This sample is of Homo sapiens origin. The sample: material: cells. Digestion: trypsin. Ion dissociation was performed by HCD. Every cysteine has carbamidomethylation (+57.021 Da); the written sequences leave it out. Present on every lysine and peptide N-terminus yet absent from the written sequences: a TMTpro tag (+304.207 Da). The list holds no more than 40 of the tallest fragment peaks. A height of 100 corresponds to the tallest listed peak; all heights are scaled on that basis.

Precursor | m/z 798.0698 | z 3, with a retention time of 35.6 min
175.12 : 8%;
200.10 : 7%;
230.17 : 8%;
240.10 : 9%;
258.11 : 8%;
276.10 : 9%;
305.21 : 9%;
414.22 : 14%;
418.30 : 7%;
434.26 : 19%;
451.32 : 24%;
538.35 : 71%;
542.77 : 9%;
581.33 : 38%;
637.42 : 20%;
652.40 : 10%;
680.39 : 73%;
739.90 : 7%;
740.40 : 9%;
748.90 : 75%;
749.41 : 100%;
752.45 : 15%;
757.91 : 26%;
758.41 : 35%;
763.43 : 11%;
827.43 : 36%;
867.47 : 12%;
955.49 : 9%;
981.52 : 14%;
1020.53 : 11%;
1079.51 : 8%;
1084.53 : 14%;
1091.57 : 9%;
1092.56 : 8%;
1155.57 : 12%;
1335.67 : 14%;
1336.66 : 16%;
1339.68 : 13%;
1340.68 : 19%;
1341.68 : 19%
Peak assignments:
  200.10 int(AQ)
  240.10 int(QE-18)
  258.11 int(QE)
  276.10 int(M[+15.9949]Q)
  305.21 cleaved tag
  434.26 b1
  451.32 y1
  538.35 y2
  581.33 b2
  637.42 y3
  652.40 a3
  680.39 b3
  752.45 y4
  763.43 b4-64
  827.43 b4
  867.47 y5
  955.49 b5
  981.52 y6
  1020.53 b6-64
  1084.53 b6
  1091.57 y7-18
  1092.56 y7-17
  1155.57 b7
Best candidate: EFVM[+15.9949]QEAQQNDDVSK (confidence 0.99)
Modifications: oxidation on M4; Elemental formula: C89[13C]14H164N22[15N]4O36S; Precursor error: +0.1 ppm; Backbone bonds with an ion: 13 of 14; From protein: Serine/threonine-protein phosphatase 4 regulatory subunit 3A (PPP4R3A, Q6IN85); Residues: 398-412; Organism: Homo sapiens; Observed mass: 2391.188 Da; Residues the ladder does not order: none